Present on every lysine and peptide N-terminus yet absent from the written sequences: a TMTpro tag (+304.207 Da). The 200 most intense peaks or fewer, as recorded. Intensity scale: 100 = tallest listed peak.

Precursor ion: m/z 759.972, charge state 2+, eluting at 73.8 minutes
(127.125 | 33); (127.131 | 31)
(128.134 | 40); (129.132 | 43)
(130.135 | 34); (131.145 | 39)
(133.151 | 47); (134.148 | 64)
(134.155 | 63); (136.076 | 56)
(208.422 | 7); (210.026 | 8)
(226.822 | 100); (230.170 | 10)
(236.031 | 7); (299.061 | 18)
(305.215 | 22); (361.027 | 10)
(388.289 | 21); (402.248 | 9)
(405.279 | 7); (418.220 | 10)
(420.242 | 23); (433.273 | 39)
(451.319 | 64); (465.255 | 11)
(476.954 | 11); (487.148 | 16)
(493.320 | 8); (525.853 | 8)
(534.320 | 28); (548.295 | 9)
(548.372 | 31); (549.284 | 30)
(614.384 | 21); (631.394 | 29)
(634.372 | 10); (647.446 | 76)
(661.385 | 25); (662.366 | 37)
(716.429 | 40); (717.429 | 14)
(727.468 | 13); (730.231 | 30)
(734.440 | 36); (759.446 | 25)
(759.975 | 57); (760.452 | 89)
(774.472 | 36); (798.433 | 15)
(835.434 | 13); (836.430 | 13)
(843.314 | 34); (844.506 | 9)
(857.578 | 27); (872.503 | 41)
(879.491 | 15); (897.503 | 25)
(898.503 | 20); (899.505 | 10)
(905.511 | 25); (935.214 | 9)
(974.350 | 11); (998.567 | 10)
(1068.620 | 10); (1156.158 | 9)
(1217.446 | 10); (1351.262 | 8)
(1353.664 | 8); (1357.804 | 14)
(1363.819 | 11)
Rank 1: DELPIPVK 90%
Modified residues: only the fixed ones
Elemental formula: C58[13C]14H121N11[15N]4O19
Theoretical neutral mass: 1517.9314 Da
Bond coverage: 5 of 7
Protein: Capsular polysaccharide synthesis enzyme Cap8M (capM, Q6MMD7)
Location: 145-152
Precursor neutral mass: 1517.929 Da
Interpreted peaks: 127.125: reporter | 127.131: reporter | 128.134: reporter | 129.132: reporter | 130.135: reporter | 131.145: reporter | 133.151: reporter | 134.148: reporter | 134.155: reporter | 305.215: intact tag | 420.242: b1 | 451.319: y1 | 549.284: b2 | 634.372: a3 | 647.446: y3 | 662.366: b3 | 759.975: precursor++ | 844.506: a5 | 857.578: y5 | 872.503: b5 | 1068.620: b7

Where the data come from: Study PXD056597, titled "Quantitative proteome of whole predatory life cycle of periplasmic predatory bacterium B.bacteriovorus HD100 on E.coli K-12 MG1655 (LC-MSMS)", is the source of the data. Source species: Bdellovibrio bacteriovorus HD100. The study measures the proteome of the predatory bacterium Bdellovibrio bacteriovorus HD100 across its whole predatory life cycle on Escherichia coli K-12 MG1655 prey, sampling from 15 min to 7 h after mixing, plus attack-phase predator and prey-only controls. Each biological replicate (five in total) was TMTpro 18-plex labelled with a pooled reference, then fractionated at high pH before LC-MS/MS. Recorded for this sample: strain: HD100 and K-12 MG1655; material: cell pellet; genotype: wild type; medium: Ca/HEPES buffer. The protease here was trypsin. Measurements were performed with Orbitrap Fusion Lumos as the instrument.